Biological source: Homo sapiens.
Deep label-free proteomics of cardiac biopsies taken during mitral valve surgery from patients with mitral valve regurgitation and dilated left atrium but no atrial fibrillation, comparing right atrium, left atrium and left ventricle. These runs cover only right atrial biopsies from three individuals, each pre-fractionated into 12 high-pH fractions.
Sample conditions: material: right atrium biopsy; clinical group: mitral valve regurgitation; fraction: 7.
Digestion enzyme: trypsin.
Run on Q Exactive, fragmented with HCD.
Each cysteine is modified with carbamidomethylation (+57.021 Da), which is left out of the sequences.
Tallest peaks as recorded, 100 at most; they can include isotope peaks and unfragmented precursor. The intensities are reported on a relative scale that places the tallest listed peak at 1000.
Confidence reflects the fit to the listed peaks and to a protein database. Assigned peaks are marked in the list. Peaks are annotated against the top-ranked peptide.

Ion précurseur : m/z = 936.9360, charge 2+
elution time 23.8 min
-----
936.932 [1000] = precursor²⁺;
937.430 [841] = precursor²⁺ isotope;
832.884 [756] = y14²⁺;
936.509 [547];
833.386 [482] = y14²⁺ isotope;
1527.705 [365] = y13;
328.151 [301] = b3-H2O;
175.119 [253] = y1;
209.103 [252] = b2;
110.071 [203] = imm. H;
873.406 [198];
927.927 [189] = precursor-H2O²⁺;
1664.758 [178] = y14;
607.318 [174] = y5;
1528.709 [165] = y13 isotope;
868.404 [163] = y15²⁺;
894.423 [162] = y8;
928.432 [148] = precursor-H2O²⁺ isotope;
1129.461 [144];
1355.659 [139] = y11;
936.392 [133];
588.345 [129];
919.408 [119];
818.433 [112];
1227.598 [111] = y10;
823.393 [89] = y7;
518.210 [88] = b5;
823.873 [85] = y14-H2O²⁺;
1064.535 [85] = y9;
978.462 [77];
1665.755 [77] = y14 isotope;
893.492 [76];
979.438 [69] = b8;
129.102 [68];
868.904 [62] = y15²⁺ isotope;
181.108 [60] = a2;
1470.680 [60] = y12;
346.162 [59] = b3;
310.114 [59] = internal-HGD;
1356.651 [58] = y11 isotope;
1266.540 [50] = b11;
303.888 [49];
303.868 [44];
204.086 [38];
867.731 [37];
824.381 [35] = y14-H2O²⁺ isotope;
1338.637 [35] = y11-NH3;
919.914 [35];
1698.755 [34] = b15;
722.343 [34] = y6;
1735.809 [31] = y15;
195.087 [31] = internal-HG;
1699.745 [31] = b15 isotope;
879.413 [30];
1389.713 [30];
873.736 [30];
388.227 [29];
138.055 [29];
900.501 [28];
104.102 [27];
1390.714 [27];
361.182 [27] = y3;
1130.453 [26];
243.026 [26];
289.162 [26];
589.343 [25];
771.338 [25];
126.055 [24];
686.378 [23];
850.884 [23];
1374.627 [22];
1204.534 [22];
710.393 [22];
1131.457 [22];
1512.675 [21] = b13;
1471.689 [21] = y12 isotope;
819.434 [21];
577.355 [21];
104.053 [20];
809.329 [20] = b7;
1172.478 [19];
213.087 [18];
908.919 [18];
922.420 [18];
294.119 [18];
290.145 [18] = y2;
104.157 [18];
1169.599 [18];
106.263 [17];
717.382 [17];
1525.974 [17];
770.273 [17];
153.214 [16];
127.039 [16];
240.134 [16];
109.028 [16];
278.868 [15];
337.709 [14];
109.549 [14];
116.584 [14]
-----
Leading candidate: HAHGDQYK[Acetyl]ATDFVADR
Est. probability: 0.90
Other possibilities: n/a
Mods: acetylation on K8
Molecular formula: C81H117N25O27
Calculated monoisotopic mass: 1871.8551 Da
Precursor error: +1.3 ppm
Bond coverage: 14 of 15
Measured neutral mass: 1871.857 Da
Residues whose order the peaks leave open: F12-V13